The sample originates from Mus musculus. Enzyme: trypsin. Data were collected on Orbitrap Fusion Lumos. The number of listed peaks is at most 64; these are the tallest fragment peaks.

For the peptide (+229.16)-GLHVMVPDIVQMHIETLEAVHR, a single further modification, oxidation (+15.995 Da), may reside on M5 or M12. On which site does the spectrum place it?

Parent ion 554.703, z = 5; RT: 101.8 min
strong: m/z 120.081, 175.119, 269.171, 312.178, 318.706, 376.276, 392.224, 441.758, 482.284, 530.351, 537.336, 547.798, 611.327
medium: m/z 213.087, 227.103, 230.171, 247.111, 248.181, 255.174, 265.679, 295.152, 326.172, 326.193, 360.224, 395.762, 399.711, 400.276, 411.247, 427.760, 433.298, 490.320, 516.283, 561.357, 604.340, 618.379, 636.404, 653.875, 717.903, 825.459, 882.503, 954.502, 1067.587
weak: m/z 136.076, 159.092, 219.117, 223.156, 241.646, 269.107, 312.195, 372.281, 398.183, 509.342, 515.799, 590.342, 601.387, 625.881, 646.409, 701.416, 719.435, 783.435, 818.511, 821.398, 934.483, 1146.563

The modification is located at M5, i.e. (+229.16)-GLHVM(+15.99)VPDIVQMHIETLEAVHR. Supporting ion data: b5(2+) at 392.224, b6(2+) at 441.758 and b8(2+) at 547.798. Fit: M5, not M12.

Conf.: very strong, 99%
Assignments:
175.12,y1
213.09,internal PD
219.12,internal VM(+15.99)-28
230.17,cleaved tag
241.65,y4(2+)
247.11,internal VM(+15.99)
269.11,internal MH
269.17,b3(2+)
295.15,y2-17
312.18,y2
318.71,b4(2+)
326.17,internal PDI
372.28,a2
392.22,b5(2+)
400.28,b2
411.25,y3
441.76,b6(2+)
482.28,y4
509.34,a3
537.34,b3
547.80,b8(2+)
604.34,b9(2+)
611.33,y5
636.40,b4
653.88,b10(2+)
717.90,b11(2+)
783.44,b5
818.51,b6-64
825.46,y7
882.50,b6
954.50,y8
1067.59,y9